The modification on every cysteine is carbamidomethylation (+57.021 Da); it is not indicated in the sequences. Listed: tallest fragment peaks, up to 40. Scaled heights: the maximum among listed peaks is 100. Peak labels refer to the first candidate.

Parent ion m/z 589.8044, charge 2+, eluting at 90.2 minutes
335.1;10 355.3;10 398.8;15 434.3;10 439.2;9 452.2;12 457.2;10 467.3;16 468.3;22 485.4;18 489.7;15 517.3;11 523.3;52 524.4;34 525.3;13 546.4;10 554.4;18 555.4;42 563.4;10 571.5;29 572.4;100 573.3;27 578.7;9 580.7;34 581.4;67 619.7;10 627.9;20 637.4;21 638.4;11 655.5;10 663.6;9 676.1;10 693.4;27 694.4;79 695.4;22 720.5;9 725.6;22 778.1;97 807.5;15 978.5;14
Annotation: {"y5": 637.4, "y6 +G": 694.4, "y7 +I": 807.5, "b4": 485.4, "b6 +GI": 655.5, "b4-H2O": 467.3, "prec-H2O++": 580.7, "y5 isotope": 638.4, "y6 isotope": 695.4}
What it could be:
1) EELIGIAYN[Deamidated]R, 0.25
2) another sequence or form, 0.75
Precursor neutral mass: 1177.594 Da

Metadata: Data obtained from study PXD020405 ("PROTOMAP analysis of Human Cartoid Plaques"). Sample: Homo sapiens. Conditions of this sample: material: carotid atherosclerotic plaque tissue; clinical group: carotid atherosclerosis; method: SDS-PAGE in-gel tryptic digest, label-free LC-MS/MS; fraction: gel band 7. Cleaved with trypsin. Tandem mass spectra were obtained by CID. Fragment masses are of low resolution, good to about 0.5 m/z.